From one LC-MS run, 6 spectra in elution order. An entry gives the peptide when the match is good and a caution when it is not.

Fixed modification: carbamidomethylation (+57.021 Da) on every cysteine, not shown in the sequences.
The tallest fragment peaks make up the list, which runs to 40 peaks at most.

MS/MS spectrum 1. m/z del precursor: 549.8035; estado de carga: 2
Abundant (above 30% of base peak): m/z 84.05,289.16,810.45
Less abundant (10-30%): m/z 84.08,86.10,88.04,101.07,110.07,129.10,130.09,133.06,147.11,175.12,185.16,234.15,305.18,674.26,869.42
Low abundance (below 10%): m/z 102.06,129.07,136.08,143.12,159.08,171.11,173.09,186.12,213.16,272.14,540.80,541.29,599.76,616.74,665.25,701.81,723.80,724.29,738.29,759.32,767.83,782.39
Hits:
1) IVSAARPDNR	tentative
Matched peaks: y(2) = 289.16, b(8) = 810.45, immonium L/I = 86.10, a(2) = 185.16, y(1) = 175.12, y(8)-NH3 = 869.42, immonium D = 88.04, precursor-NH3 2+ = 541.29, y(2)-NH3 = 272.14, b(2) = 213.16, int SA = 159.08, y(7)-NH3 = 782.39, precursor-H2O 2+ = 540.80

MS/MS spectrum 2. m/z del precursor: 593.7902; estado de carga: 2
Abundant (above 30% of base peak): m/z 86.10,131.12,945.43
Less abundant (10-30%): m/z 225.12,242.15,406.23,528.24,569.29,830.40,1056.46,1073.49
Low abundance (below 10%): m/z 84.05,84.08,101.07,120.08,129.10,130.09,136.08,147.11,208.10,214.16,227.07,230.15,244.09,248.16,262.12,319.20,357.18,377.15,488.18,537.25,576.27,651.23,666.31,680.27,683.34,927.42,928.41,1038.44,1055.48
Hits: not identified

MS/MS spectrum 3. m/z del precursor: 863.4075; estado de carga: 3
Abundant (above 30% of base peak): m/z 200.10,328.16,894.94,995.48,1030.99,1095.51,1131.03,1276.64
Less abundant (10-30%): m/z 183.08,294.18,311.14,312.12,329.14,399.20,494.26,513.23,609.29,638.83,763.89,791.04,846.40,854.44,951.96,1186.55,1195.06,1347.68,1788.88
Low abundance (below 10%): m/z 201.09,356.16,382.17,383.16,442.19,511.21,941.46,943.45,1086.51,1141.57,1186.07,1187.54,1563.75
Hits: no reliable match

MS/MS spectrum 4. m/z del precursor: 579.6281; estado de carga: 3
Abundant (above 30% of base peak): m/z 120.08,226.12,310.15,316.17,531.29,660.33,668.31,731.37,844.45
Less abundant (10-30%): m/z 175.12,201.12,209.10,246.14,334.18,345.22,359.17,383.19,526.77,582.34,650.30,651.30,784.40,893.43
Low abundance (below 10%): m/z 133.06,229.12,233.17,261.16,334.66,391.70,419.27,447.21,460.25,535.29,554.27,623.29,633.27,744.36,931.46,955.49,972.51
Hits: not identified

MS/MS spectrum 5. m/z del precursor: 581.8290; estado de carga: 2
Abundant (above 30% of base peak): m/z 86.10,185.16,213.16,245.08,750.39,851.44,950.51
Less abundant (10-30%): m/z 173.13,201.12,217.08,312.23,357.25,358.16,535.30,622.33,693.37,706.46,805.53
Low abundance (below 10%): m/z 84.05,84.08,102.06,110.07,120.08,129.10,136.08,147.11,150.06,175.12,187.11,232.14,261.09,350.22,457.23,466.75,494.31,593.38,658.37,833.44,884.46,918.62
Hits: not identified

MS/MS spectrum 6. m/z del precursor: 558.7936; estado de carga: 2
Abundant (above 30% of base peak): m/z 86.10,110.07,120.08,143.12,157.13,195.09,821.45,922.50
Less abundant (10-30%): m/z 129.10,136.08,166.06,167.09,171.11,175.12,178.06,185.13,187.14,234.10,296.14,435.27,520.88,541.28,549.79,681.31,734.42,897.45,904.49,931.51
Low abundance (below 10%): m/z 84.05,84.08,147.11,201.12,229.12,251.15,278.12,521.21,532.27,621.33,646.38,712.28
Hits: no confident match

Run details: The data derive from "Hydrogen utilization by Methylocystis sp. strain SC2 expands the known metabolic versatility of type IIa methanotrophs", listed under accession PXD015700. Material from Methylocystis hydrogenophila was analysed. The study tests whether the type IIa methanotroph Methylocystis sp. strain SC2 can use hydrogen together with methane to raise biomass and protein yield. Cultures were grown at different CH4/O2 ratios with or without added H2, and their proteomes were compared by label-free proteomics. Sample conditions: strain: SC2; material: cells. Digest: trypsin. Spectrometer: Q Exactive.